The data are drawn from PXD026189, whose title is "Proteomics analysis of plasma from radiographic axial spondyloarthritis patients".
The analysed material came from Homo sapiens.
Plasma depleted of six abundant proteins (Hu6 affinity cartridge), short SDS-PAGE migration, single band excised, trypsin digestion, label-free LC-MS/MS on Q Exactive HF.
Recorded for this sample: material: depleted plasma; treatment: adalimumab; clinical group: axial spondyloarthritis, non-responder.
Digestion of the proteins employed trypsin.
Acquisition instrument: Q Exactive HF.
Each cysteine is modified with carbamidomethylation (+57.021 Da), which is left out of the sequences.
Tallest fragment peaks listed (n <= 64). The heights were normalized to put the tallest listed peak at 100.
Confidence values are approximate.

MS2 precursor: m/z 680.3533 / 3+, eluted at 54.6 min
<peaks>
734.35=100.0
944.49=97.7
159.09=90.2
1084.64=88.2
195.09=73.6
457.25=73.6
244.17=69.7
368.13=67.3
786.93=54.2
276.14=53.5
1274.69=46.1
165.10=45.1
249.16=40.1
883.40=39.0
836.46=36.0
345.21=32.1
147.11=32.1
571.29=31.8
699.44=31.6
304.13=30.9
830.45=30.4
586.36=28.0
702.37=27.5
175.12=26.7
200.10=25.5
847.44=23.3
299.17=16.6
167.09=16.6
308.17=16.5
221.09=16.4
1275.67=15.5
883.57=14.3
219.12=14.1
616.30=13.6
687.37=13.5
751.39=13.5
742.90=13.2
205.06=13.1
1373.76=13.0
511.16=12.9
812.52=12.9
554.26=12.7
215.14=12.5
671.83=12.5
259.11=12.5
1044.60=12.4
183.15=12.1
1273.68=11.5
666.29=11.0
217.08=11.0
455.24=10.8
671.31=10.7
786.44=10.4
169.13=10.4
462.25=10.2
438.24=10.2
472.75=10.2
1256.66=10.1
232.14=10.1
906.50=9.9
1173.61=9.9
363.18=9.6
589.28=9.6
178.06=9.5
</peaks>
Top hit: YGM[Oxidation]VAQVTQ[Deamidated]TLKLEDTPK
Probability: 98%
Modifications: oxidation on M3 and deamidation on Q9 | Elemental formula: C89H147N21O31S | Theoretical neutral mass: 2038.0293 Da | Precursor error: +4.3 ppm | Intensity explained: 31% | Cleavages seen: 12 of 17 | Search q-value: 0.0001 | Source protein: Apolipoprotein B-100 (APOB, P04114) | Position in protein: 276-293 | Residues the ladder does not order: Y1-G2, A5-Q6, T8-Q9, T10-L11, E14-D15
Peak annotations: 147.11 is y1; 244.17 is y2; 345.21 is y3; 589.28 is y5; 702.37 is y6; 830.45 is y7; 1044.60 is y9; 1274.69 is y11; 1373.76 is y12; 687.37 is y12^2; 786.93 is y14^2; 836.46 is y15^2; 221.09 is b2; 368.13 is b3; 666.29 is b6; 1256.66 is y11-H2O; 742.90 is y13-NH3^2; 304.13 is b3-CH4SO; 1273.68 is b12-CH4SO; 299.17 is int. VAQ